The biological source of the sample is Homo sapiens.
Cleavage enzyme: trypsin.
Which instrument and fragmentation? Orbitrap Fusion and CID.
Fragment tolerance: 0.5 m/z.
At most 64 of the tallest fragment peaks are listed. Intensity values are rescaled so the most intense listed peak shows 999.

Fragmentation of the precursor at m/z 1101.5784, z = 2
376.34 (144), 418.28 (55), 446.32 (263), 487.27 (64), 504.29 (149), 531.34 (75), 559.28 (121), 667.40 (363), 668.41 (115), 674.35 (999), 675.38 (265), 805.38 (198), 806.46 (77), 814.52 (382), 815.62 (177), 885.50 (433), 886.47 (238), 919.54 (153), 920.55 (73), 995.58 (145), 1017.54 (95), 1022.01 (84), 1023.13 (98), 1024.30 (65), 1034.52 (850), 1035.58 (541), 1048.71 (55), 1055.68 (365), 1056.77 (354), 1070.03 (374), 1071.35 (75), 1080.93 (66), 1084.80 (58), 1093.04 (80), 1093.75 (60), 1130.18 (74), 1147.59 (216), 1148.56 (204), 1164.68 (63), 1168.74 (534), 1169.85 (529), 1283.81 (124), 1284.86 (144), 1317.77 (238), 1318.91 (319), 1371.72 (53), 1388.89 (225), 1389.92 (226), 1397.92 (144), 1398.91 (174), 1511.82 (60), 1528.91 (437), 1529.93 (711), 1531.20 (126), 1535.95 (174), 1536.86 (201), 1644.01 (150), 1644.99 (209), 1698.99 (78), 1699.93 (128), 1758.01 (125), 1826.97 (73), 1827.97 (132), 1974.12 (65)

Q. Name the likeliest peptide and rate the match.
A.
- (+229.16)-SEIDMNDIK(+42.01)AFYQK(+229.16) | firm, 99%

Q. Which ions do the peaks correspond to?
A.
* 376.34 = y_1
* 504.29 = y_2
* 667.40 = y_3
* 814.52 = y_4
* 885.50 = y_5
* 1055.68 = y_6
* 1168.74 = y_7
* 1283.81 = y_8
* 1397.92 = y_9
* 1528.91 = y_10
* 1644.01 = y_11
* 446.32 = b_2
* 559.28 = b_3
* 674.35 = b_4
* 805.38 = b_5
* 919.54 = b_6
* 1034.52 = b_7
* 1147.59 = b_8
* 1317.77 = b_9
* 1388.89 = b_10
* 1535.95 = b_11
* 1698.99 = b_12
* 1826.97 = b_13
* 487.27 = y_2-17
* 1511.82 = y_10-17
* 1017.54 = b_7-17
* 1371.72 = b_10-17
* 418.28 = a_2
* 531.34 = a_3
* 668.41 = y_3 M+1
* 675.38 = b_4 M+1
* 806.46 = b_5 M+1
* 815.62 = y_4 M+1
* 886.47 = y_5 M+1
* 920.55 = b_6 M+1
* 1035.58 = b_7 M+1
* 1389.92 = b_10 M+1
* 1536.86 = b_11 M+1